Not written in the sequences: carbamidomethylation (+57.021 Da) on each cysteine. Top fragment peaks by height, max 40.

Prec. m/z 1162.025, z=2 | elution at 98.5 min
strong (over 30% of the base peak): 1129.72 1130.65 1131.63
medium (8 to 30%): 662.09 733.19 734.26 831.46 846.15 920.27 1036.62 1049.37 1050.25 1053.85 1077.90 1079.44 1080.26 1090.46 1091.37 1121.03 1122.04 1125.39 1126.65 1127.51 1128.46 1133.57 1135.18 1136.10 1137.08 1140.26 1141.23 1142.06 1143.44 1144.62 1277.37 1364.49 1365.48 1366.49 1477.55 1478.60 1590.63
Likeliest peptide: (ac)-M(ox)EDLDALLSDLETTTSHMSR
Certainty: 90%
Formula: C94H155N25O39S2 | Calculated monoisotopic mass: 2322.0355 Da | Explained intensity: 33% | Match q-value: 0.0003 | Residues the ladder does not order: M1-D5, D10-L11, T13-R20
Peak labels:
662.09 → b_5
733.19 → b_6
734.26 → b_6 iso1
831.46 → y_15^2
846.15 → b_7
920.27 → y_8
1049.37 → y_9
1050.25 → y_9 iso1
1143.44 → b_10-H2O
1277.37 → y_11
1364.49 → y_12
1365.48 → y_12 iso1
1477.55 → y_13
1478.60 → y_13 iso1
1590.63 → y_14

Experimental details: Enzymatic digestion was performed using trypsin. Method used for fragmentation: CID. Fragment m/z values are accurate only to about 0.5.